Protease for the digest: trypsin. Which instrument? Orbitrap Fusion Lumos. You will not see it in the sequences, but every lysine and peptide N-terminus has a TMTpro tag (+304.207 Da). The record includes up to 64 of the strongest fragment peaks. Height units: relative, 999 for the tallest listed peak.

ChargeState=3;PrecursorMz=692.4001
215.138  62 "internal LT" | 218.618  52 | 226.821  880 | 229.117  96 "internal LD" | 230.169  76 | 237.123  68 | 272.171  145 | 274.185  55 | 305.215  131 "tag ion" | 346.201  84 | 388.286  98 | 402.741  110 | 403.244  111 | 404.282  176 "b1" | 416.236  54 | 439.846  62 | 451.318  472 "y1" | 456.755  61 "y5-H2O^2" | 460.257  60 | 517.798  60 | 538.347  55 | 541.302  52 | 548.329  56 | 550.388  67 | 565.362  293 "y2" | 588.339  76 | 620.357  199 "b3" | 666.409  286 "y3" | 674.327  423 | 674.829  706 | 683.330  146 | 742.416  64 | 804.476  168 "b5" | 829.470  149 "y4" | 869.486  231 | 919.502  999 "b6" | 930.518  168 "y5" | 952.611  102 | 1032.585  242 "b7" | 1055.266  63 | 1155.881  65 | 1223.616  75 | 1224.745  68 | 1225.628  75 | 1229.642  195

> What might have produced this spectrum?
1. VSQ[Deamidated]ALDILTYTNK: 0.95

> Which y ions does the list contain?
y1, y2, y3, y4 and y5.